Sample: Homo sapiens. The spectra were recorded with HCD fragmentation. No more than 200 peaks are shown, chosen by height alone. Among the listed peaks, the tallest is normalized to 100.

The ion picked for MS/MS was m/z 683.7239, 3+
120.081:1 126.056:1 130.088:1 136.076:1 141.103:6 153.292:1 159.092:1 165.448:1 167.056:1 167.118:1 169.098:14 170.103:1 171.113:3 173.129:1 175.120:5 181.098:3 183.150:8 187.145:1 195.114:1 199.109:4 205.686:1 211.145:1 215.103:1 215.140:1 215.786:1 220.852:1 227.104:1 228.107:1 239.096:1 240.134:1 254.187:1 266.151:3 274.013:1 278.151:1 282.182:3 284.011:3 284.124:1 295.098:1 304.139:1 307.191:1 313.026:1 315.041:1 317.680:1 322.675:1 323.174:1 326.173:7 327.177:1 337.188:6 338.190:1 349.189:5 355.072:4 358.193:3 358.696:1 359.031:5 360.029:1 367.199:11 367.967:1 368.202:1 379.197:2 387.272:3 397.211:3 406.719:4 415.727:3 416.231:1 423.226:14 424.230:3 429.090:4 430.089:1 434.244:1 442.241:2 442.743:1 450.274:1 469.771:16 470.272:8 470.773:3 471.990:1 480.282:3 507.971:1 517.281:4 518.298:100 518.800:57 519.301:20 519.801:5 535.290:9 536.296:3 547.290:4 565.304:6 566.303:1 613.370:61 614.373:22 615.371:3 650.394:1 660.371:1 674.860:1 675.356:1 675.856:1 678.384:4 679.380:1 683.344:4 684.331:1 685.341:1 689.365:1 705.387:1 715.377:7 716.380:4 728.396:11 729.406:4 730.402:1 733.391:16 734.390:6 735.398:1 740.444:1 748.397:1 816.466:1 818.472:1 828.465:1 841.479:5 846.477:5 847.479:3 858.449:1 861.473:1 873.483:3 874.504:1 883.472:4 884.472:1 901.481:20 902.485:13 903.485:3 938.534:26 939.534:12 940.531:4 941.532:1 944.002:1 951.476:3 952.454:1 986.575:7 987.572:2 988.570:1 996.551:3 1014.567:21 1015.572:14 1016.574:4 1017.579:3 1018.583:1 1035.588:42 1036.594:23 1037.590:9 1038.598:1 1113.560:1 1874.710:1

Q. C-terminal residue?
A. Arginine (R)

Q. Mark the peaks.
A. {"175.12": "y1 +R", "387.27": "y3 +VL", "613.37": "y5 +PE", "307.19": "y5++", "728.40": "y6 +D", "841.48": "y7 +I", "938.53": "y8 +P", "469.77": "y8++", "1035.59": "y9 +P", "518.30": "y9++", "169.10": "b2 +PA", "266.15": "b3 +P", "337.19": "b4 +A", "434.24": "b5 +P", "535.29": "b6 +T", "733.39": "b8 +PT", "901.48": "b10 +PA", "1014.57": "b11 +I", "517.28": "b6-H2O", "715.38": "b8-H2O", "883.47": "b10-H2O", "996.55": "b11-H2O", "141.10": "a2", "873.48": "a10", "986.58": "a11", "167.12": "int. PP-CO", "171.11": "int. PT-CO", "181.10": "int. PT-H2O", "183.15": "int. IP-CO", "195.11": "int. PP", "199.11": "int. PT", "211.15": "int. IP", "227.10": "int. PE", "240.13": "int. APA", "282.18": "int. PAI", "326.17": "int. PID", "367.20": "int. PAPT", "397.21": "int. PTPT", "423.23": "int. PPID", "480.28": "int. PTPAI", "565.30": "int. PAPTPT", "170.10": "b2 M+1", "327.18": "int. PID M+1", "338.19": "b4 M+1", "368.20": "int. PAPT M+1", "424.23": "int. PPID M+1", "470.27": "y8++ M+1", "470.77": "y8++ M+2", "518.80": "y9++ M+1", "519.30": "y9++ M+2", "519.80": "y9++ M+3", "536.30": "b6 M+1", "566.30": "int. PAPTPT M+1", "614.37": "y5 M+1", "716.38": "b8-H2O M+1", "729.41": "y6 M+1", "734.39": "b8 M+1", "735.40": "b8 M+2", "884.47": "b10-H2O M+1", "902.49": "b10 M+1", "903.49": "b10 M+2", "939.53": "y8 M+1", "940.53": "y8 M+2", "941.53": "y8 M+3", "987.57": "a11 M+1", "988.57": "a11 M+2", "1015.57": "b11 M+1", "1016.57": "b11 M+2", "1017.58": "b11 M+3", "1036.59": "y9 M+1", "1037.59": "y9 M+2", "1038.60": "y9 M+3"}

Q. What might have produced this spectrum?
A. PAPAPTPTPAIPPIDPEVLR, 0.99

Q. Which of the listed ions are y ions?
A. y1, y3, y5, y6, y7, y8 and y9.

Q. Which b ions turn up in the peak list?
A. b2, b3, b4, b5, b6, b8, b10 and b11.